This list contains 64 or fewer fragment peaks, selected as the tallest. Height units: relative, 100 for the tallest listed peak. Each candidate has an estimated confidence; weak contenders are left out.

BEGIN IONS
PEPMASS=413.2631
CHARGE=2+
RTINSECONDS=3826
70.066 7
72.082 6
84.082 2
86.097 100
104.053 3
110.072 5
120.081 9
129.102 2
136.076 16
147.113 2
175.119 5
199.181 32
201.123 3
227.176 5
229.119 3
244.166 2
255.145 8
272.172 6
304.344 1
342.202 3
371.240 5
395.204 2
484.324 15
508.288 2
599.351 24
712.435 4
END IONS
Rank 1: LIDIVPR 50%; else LIDLVPR 50%
I/L variants: identical fragment masses.
Precursor neutral mass: 824.512 Da
Ion assignments under the best match: 175.119 y1; 272.172 y2; 371.240 y3; 484.324 y4; 599.351 y5; 712.435 y6; 227.176 b2; 342.202 b3; 255.145 y2-NH3; 199.181 a2; 201.123 internal ID-CO; 229.119 internal ID; 70.066 Imm-P; 72.082 Imm-V; 86.097 Imm-L/I

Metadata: Digestion was done with trypsin. The experiment used Q Exactive as its mass spectrometer.